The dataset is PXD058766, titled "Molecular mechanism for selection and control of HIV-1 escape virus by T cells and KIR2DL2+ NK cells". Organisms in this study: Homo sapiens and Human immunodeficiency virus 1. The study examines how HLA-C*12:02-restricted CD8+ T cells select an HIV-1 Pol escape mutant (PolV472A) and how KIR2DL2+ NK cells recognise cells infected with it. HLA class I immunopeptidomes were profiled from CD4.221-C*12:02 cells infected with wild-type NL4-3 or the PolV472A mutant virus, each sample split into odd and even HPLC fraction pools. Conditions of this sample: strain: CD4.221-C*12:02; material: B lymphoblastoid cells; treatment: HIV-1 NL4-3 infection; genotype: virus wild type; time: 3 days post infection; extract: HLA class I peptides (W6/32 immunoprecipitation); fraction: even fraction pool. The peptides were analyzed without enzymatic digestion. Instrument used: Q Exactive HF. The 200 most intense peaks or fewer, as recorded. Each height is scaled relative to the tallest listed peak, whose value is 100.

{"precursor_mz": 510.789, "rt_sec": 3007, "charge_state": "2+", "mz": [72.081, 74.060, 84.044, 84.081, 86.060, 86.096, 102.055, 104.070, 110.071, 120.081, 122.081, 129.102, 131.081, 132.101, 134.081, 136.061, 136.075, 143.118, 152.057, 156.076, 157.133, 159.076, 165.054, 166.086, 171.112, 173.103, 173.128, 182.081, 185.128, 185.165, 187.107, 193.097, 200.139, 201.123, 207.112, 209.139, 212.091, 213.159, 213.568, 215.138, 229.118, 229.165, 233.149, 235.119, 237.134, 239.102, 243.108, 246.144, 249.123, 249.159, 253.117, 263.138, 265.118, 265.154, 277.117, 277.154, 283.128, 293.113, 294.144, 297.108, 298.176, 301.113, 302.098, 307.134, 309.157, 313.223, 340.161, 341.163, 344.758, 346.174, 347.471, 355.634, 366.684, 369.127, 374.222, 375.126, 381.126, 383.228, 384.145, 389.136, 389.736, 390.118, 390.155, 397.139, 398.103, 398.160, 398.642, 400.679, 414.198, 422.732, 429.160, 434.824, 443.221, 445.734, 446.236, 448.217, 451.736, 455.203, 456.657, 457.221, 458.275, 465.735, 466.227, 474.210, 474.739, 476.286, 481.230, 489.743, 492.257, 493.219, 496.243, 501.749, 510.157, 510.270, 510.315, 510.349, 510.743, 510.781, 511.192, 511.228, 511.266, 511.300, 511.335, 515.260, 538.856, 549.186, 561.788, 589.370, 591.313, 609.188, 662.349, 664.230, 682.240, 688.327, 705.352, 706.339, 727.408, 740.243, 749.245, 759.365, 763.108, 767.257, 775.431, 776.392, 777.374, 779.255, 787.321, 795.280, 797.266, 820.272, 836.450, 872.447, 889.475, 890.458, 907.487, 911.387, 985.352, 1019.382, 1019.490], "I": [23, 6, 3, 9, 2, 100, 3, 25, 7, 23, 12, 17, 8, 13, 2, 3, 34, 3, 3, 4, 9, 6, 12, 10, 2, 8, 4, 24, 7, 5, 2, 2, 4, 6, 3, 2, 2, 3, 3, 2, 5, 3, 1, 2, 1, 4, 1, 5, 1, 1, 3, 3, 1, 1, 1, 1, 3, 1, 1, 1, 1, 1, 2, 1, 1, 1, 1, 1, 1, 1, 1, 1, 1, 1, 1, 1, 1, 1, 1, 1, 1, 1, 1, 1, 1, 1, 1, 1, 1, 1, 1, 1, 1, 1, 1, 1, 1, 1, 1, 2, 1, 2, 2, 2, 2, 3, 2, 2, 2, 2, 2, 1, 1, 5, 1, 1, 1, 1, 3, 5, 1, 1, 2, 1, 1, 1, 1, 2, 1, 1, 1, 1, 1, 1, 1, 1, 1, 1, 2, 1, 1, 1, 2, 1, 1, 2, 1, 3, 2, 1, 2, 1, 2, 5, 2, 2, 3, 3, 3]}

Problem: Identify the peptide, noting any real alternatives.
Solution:
- IAKYIGENL: very strong

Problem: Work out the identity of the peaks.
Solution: imm. L/I (86.096), imm. Y (136.075), y1 (132.101), a2 (157.133), imm. K-NH3 (84.081), b2 (185.128), y2 (246.144), y2-NH3 (229.118), y8-NH3 (890.458), imm. E-H2O (84.044), imm. E (102.055), b4 (476.286), y7 (836.450), b5 (589.370), y8 (907.487), b8 (889.475), b7 (775.431), b3 (313.223), GEN internal (301.113), b4-H2O (458.275), y4-H2O (414.198), b8-NH3 (872.447), y8-NH3++ (445.734)

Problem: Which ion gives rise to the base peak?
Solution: The ion imm. L/I gives the peak at m/z 86.096; it corresponds to the immonium ion of leucine or isoleucine.

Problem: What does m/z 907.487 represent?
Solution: The annotation at m/z 907.487 is y8, which stands for the last 8 residues (AKYIGENL), charge 1+.